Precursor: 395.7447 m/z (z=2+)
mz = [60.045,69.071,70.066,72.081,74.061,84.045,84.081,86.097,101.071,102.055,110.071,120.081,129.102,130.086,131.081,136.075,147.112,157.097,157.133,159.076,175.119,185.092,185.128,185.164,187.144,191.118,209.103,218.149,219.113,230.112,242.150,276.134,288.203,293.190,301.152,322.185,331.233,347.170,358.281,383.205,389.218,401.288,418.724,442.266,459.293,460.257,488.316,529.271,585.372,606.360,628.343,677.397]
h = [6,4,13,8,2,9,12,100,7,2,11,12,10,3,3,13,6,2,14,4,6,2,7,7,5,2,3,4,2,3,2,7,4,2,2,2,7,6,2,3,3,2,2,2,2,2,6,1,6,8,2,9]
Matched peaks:
y1	147.112
y2	218.149
y3	331.233
y4	459.293
y5	606.360
y6	677.397
b2	185.128
b4	460.257
y1-H2O	129.102
y1-NH3	130.086
y4-NH3	442.266
a2	157.133
internal AF-CO	191.118
internal AF	219.113
internal QL	242.150
internal FQ	276.134
internal AFQ	347.170
internal FQL	389.218
Q-NH3 immonium	84.045
K-NH3 immonium	84.081
L/I immonium	86.097
Q immonium	101.071
F immonium	120.081
Sequence: IAFQLAK 99%
Calculated mass: 789.4749 Da
Mass error: -0.0 ppm
Share of listed intensity explained: 66%
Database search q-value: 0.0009
Measured neutral mass: 789.475 Da

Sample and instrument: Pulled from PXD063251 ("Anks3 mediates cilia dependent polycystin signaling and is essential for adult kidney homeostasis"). Sample from Mus musculus. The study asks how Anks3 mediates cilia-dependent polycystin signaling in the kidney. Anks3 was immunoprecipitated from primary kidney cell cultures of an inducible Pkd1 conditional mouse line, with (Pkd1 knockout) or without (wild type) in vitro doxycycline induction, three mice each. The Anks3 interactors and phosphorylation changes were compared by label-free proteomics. Cleavage enzyme: trypsin. What were the spectra measured on? Q Exactive Plus.